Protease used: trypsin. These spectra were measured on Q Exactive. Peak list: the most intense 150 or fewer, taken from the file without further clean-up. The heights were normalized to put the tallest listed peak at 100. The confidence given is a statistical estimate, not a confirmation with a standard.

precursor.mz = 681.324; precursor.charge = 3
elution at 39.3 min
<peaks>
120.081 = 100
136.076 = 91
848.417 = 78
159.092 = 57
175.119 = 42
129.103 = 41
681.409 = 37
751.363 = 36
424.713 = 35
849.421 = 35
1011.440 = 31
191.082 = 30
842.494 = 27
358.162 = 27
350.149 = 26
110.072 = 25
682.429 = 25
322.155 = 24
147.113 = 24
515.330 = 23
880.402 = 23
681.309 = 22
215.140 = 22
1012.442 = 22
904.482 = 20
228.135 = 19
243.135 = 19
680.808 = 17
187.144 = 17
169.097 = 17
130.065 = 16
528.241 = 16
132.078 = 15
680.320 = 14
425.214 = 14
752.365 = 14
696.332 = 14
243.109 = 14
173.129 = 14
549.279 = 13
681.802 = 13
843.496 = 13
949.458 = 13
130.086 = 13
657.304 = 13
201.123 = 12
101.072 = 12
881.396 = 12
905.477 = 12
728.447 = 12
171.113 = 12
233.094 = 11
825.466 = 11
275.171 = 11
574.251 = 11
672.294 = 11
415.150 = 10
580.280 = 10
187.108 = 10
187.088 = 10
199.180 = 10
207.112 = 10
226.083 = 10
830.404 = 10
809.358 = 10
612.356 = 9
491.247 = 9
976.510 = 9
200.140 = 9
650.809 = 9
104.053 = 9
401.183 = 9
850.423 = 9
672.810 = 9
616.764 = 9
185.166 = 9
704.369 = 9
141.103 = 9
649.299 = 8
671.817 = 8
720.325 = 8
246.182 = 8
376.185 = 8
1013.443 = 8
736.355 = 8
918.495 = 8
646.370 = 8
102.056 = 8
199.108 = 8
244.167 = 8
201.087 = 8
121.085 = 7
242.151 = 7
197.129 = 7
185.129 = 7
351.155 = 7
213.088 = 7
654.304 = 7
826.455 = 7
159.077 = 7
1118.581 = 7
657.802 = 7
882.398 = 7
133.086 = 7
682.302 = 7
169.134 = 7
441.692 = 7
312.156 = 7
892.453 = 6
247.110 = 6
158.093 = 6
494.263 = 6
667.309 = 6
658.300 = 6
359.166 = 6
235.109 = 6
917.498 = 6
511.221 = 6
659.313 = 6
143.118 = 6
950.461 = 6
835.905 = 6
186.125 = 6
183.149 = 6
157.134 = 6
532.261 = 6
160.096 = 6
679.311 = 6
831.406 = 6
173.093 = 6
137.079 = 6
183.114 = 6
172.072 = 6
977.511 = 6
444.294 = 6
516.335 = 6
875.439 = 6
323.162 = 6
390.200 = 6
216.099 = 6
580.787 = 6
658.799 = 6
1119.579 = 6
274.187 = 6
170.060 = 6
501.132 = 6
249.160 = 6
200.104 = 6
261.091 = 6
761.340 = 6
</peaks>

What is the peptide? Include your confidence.
NQGDLPAYSFTPPYTDGAK
Estimated probability: 99%

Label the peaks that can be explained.
| m/z | ion |
|---|---|
| 147.113 | y1 |
| 275.171 | y3 |
| 390.200 | y4 |
| 491.247 | y5 |
| 654.304 | y6 |
| 751.363 | y7 |
| 376.185 | y7^2 |
| 848.417 | y8 |
| 424.713 | y8^2 |
| 949.458 | y9 |
| 243.109 | b2 |
| 528.241 | b5 |
| 696.332 | b7 |
| 129.103 | y1-H2O |
| 130.086 | y1-NH3 |
| 200.140 | y2-H2O |
| 201.123 | y2-NH3 |
| 187.088 | y4-NH3^2 |
| 830.404 | y8-H2O |
| 226.083 | b2-NH3 |
| 511.221 | b5-NH3 |
| 679.311 | b7-NH3 |
| 574.251 | int(PPYTD) |
| 667.309 | int(PAYSFT) |
| 101.072 | immonium Q |
| 120.081 | immonium F |
| 136.076 | immonium Y |
| 121.085 | immonium F M+1 |
| 137.079 | immonium Y M+1 |
| 425.214 | y8^2 M+1 |
| 752.365 | y7 M+1 |
| 831.406 | y8-H2O M+1 |
| 849.421 | y8 M+1 |
| 850.423 | y8 M+2 |
| 950.461 | y9 M+1 |

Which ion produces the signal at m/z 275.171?
The ion observed at m/z 275.171 is y3. It represents the last 3 residues (GAK), charge 1+.

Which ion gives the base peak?
The ion observed at m/z 120.081 is immonium F. It represents the immonium ion of phenylalanine.

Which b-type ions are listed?
b2, b5 and b7.

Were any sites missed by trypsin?
Missed cleavages: none.